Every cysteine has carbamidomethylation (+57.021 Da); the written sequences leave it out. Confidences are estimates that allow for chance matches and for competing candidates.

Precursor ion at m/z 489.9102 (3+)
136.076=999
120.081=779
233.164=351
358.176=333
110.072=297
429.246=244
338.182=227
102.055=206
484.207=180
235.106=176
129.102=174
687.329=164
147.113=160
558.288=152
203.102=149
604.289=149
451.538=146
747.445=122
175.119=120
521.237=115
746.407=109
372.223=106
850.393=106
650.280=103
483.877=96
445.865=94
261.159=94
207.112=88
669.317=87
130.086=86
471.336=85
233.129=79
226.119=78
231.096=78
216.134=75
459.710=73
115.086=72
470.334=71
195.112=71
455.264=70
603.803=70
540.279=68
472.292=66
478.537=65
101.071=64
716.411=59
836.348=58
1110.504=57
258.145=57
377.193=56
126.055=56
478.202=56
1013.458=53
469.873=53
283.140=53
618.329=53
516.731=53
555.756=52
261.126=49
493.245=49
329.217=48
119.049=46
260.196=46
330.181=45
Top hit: FIPPYYEEGPQK 99%
Mods: none; Molecular formula: C71H98N14O20; Precursor error: +0.4 ppm; Backbone bonds with an ion: 9 of 11; Organism: Aedes aegypti
Fragment assignments:
136.076	imm Y
120.081	imm F
233.164	a2
358.176	internal PPY
429.246	y4
102.055	imm E
129.102	y1-H2O
687.329	y6
147.113	y1
558.288	y5
604.289	y10++
521.237	internal PPYY
372.223	y3
850.393	y7
650.280	internal PPYYE
261.159	b2
669.317	y6-H2O
130.086	y1-NH3
233.129	internal PY-CO
226.119	internal PQ
195.112	internal PP
455.264	b4
540.279	y5-H2O
101.071	imm Q
1110.504	y9
258.145	y2-NH3
1013.458	y8
283.140	internal GPQ
618.329	b5
555.756	y9++
261.126	internal PY

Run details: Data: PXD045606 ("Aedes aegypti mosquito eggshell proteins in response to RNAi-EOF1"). The analysed material came from Aedes aegypti aegypti. Recorded for this sample: material: eggshell from mature ovarian follicles; extract: 6 M guanidine hydrochloride extraction, gel band; time: 4 days after blood meal. Protease: trypsin. For these measurements the instrument was Q Exactive Plus.